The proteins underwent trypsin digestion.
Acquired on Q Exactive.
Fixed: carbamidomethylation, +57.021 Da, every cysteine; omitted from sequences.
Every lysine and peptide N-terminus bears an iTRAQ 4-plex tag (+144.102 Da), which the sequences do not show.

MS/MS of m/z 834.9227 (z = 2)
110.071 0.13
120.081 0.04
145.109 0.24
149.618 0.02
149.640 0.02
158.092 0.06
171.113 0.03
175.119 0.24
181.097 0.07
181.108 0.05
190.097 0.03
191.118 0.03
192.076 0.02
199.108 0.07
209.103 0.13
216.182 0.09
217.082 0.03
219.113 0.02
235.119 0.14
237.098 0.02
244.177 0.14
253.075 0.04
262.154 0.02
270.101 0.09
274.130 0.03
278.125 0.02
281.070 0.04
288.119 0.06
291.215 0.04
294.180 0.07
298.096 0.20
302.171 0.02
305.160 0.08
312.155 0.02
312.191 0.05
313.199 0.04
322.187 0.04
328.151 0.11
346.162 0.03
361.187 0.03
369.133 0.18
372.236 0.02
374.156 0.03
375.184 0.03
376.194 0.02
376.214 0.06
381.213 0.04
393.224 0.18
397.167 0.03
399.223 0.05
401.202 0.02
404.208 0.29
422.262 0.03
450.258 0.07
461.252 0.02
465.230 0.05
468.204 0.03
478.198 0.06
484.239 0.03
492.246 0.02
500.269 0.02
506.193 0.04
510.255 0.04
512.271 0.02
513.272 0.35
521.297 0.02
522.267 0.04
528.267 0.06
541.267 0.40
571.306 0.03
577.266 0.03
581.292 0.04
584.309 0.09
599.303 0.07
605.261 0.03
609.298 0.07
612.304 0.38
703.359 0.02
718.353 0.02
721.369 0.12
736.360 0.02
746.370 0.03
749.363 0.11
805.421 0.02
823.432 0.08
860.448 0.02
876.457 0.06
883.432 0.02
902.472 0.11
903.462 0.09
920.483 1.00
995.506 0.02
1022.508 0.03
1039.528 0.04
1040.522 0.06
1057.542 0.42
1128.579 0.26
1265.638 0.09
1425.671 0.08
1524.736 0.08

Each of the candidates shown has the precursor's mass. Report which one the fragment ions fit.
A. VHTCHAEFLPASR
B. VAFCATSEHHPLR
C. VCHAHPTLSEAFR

C.

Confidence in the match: 99%
Peak assignments: 920.483 is y8, 1057.542 is y9, 541.267 is b3, 612.304 is b4, 513.272 is a3, 404.208 is b2, 1128.579 is y10, 175.119 is y1, 145.109 is whole tag, 298.096 is CH internal, 369.133 is CHA internal, 393.224 is y3, 244.177 is b1, 235.119 is HP internal, 209.103 is HA internal, 110.071 is immonium H, 721.369 is a5, 749.363 is b5, 902.472 is y8-H2O, 216.182 is a1, 1265.638 is y11, 270.101 is CH-CO internal, 903.462 is y8-NH3, 584.309 is a4, 1425.671 is y12, 823.432 is y7, 305.160 is y2-NH3, 599.303 is PTLSEA internal, 609.298 is y5, 294.180 is PTL-H2O internal, 199.108 is PT internal, 181.097 is PT-H2O internal, 158.092 is y1-NH3, 1040.522 is y9-NH3, 288.119 is SEA internal, 376.214 is a2, 528.267 is PTLSE internal, 312.191 is PTL internal, 181.108 is HA-CO internal, 465.230 is b7-H2O++, 399.223 is PTLS internal, 506.193 is CHAH internal, 1039.528 is y9-H2O, 322.187 is y2, 120.081 is immonium F, 522.267 is y4, 171.113 is PT-CO internal, 217.082 is SE internal, 191.118 is AF-CO internal, 346.162 is HAH internal, 805.421 is y7-H2O, 401.202 is LSEA internal, 376.194 is y3-NH3, 219.113 is AF internal, 302.171 is TLS internal